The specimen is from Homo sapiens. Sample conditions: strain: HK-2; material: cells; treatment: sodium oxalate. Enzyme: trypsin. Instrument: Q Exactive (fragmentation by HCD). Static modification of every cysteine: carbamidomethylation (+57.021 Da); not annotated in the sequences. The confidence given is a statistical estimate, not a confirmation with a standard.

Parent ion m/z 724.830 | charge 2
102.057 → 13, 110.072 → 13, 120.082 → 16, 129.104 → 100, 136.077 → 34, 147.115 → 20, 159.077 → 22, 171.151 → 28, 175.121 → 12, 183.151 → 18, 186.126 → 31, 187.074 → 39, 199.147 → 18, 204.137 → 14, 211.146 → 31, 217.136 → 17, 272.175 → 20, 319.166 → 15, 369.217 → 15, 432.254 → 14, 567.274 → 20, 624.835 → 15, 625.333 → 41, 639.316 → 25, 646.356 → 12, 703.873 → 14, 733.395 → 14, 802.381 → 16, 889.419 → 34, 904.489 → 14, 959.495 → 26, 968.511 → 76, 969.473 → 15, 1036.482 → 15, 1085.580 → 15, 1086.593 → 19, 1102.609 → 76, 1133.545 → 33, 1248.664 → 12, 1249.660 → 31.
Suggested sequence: GEEPFSYGYGGTGK (confidence 0.99)
Monoisotopic mass: 1447.6256 Da | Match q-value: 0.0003 | Protein: Heterogeneous nuclear ribonucleoprotein U-like protein 1 (HNRNPUL1, Q9BUJ2) | Taxon: Homo sapiens | Measured neutral mass: 1447.645 Da | Cleavage: one end was not made by the enzyme | Order not shown by the fragments: G1-E2, G8-T12
Ion assignments:
m/z 147.12: y1+
m/z 204.14: y2+
m/z 639.32: y7+
m/z 802.38: y8+
m/z 889.42: y9+
m/z 1036.48: y10+
m/z 1133.55: y11+
m/z 567.27: y11++
m/z 187.07: b2+
m/z 129.10: y1-H2O+
m/z 186.13: y2-H2O+
m/z 159.08: a2+
m/z 102.06: imm E
m/z 120.08: imm F
m/z 136.08: imm Y